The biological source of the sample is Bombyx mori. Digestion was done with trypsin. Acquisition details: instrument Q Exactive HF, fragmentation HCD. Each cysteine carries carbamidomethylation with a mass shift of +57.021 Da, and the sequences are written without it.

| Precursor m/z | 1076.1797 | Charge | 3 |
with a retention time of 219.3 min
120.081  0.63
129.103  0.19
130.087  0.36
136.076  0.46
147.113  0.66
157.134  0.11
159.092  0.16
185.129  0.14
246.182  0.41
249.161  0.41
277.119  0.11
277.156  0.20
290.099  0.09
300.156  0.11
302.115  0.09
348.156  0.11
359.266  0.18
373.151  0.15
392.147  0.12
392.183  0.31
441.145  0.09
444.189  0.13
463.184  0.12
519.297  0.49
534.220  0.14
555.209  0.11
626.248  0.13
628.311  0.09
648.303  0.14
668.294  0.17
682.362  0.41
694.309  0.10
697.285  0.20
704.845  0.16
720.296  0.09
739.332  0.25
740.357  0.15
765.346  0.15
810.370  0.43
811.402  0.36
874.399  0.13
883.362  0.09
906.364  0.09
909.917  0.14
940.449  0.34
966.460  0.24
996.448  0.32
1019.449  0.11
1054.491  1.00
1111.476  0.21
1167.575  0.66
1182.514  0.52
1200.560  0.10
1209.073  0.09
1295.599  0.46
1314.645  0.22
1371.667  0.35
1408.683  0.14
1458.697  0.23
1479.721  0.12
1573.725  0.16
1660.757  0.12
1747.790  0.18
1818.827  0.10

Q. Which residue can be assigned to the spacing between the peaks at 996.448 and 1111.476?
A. They sit 115.028 apart, and that matches aspartate (D) (residue mass 115.027).

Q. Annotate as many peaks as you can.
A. Imm-F (120.081); y1-H2O (129.103); y1-NH3 (130.087); Imm-Y (136.076); y1 (147.113); internal AI-CO (157.134); Imm-W (159.092); internal AI (185.129); y2 (246.182); a2 (249.161); internal FE (277.119); b2 (277.156); internal SSD (290.099); internal DAI (300.156); internal WD (302.115); internal FEA (348.156); y3 (359.266); internal AWD (373.151); internal DFE (392.147); b3 (392.183); internal AAWD (444.189); internal DFEA (463.184); y4 (519.297); internal YDFE (555.209); b5 (668.294); y5 (682.362); b6 (739.332); b7 (810.370); y6 (811.402); y15++ (874.399); y16++ (909.917); y7 (940.449); y17++ (966.460); b8 (996.448); y8 (1054.491); b9 (1111.476); y9 (1167.575); b10 (1182.514); y21-NH3++ (1200.560); y21++ (1209.073); b11 (1295.599); y10 (1314.645); y11 (1371.667); b12 (1408.683); y12 (1458.697); b13 (1479.721); y13 (1573.725); y14 (1660.757); y15 (1747.790); y16 (1818.827)

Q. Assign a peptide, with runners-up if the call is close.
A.
- IYDFEAAWDAILASSDSGFLNEEYCIVK (high)